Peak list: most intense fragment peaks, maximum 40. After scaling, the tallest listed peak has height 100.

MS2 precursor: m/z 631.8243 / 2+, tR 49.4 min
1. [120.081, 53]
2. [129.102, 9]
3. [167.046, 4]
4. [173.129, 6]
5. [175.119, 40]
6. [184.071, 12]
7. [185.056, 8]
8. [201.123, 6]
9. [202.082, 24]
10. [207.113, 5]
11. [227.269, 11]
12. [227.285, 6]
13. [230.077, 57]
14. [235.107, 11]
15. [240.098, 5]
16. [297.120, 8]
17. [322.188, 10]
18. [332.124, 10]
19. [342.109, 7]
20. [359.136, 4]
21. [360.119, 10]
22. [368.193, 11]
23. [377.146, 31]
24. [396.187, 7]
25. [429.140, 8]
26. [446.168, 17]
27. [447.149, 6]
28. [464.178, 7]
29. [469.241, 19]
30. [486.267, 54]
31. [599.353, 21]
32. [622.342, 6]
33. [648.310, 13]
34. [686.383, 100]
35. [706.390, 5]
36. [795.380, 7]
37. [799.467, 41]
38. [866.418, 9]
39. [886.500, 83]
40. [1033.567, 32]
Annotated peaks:
  175.119 y1
  486.267 y4
  599.353 y5
  686.383 y6
  799.467 y7
  886.500 y8
  1033.567 y9
  230.077 b2
  377.146 b3
  464.178 b4
  469.241 y4-17
  359.136 b3-18
  360.119 b3-17
  446.168 b4-18
  447.149 b4-17
  202.082 a2
  173.129 int SI-28
  201.123 int SI
  207.113 int FS-28
  235.107 int FS
  120.081 Imm-F
Sequence: NDFSISLPVDR
Posterior probability: 99%
Molecular formula: C55H87N15O19
Theoretical neutral mass: 1261.6303 Da
Error: +3.0 ppm
Explained intensity: 80%
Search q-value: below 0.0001
Observed mass: 1261.634 Da
Order not shown by the fragments: N1-D2, P8-D10

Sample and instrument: The peptides result from digestion with trypsin. Tandem mass spectra were obtained by HCD.